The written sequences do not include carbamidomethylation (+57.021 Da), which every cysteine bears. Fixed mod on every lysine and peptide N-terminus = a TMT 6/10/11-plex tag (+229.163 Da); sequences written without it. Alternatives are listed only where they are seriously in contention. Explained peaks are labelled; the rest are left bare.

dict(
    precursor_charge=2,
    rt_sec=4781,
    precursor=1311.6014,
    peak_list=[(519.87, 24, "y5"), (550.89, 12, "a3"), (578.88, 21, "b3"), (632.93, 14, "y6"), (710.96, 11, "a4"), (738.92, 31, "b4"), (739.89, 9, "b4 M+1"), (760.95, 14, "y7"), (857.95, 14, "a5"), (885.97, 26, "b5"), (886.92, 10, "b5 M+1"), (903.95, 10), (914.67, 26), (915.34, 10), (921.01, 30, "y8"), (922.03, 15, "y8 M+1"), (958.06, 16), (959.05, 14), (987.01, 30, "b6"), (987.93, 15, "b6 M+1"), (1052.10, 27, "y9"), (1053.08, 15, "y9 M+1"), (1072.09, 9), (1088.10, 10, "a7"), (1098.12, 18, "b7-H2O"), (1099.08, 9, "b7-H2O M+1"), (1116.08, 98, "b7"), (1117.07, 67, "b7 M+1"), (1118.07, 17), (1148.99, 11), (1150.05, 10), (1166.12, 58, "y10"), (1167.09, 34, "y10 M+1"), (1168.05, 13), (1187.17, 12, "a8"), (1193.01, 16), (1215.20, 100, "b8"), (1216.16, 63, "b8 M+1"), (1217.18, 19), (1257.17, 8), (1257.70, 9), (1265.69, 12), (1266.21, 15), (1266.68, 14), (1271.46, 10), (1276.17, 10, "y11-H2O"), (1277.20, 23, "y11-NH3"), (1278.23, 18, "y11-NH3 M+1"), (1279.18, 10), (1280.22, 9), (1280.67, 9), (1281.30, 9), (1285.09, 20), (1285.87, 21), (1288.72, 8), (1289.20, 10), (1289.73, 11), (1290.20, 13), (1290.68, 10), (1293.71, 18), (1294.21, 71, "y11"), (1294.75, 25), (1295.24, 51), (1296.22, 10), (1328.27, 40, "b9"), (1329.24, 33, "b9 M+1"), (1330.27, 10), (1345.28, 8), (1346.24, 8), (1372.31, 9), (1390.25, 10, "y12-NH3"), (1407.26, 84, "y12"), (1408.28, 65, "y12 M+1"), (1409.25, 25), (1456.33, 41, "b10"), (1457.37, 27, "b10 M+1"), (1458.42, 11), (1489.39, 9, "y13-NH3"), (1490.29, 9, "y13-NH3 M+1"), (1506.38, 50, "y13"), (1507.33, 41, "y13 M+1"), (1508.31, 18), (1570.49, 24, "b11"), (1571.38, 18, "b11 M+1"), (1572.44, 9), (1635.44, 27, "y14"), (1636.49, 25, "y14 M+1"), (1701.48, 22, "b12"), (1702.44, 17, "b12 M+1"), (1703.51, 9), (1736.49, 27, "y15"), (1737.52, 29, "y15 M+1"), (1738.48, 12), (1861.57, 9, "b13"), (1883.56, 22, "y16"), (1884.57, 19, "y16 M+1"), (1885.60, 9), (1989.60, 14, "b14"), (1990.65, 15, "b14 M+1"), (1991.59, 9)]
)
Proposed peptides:
1) EGYCFTEVLQNMCQIGSSNR: 99%
Modified residues: only the fixed ones | Formula: C106[13C]4H173N30[15N]O37S3 | Precursor mass error: +0.3 ppm | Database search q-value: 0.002 | Protein: Fibrillin-1 (FBN1, P35555) | Species: Homo sapiens | Measured neutral mass: 2621.188 Da

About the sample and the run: Material from Homo sapiens was analysed. Sample conditions: material: lens capsule; fraction: 29% acetonitrile elution step. The enzyme used for digestion was trypsin. Spectra from Orbitrap Fusion, fragmentation method CID. Fragment masses are of low resolution, good to about 0.5 m/z.